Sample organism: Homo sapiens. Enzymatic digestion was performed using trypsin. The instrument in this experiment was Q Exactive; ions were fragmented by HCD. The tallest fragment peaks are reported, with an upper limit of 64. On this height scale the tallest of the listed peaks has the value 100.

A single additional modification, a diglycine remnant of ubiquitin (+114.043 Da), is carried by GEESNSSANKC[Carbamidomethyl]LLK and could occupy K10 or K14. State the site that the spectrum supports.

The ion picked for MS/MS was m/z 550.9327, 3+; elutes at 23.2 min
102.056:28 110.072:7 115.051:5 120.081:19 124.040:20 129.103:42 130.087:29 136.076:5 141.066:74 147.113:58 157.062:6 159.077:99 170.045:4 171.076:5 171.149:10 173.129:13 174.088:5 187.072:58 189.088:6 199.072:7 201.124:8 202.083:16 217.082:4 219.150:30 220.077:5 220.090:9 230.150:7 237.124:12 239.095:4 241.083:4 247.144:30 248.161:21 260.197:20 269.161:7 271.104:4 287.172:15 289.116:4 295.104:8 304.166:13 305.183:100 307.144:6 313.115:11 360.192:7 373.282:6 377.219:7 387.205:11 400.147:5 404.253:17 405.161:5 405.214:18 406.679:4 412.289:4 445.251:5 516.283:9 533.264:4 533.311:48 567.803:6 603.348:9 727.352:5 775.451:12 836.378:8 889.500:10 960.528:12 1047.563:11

The modification sits at K10, so the peptide is GEESNSSANK[GG]C[Carbamidomethyl]LLK. The evidence from y1 at 147.113, y2 at 260.197 and y4 at 533.311 fits K10 and not K14.

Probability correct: 0.99
Marked peaks: 102.056 -> Imm-E; 129.103 -> y1-H2O; 130.087 -> y1-NH3; 147.113 -> y1; 159.077 -> a2; 187.072 -> b2; 260.197 -> y2; 271.104 -> int. SNS-H2O; 289.116 -> int. SNS; 373.282 -> y3; 387.205 -> int. C[Carbamidomethyl]LL; 445.251 -> y6++; 516.283 -> y4-NH3; 533.311 -> y4; 567.803 -> y9++; 775.451 -> y5; 889.500 -> y6; 960.528 -> y7; 1047.563 -> y8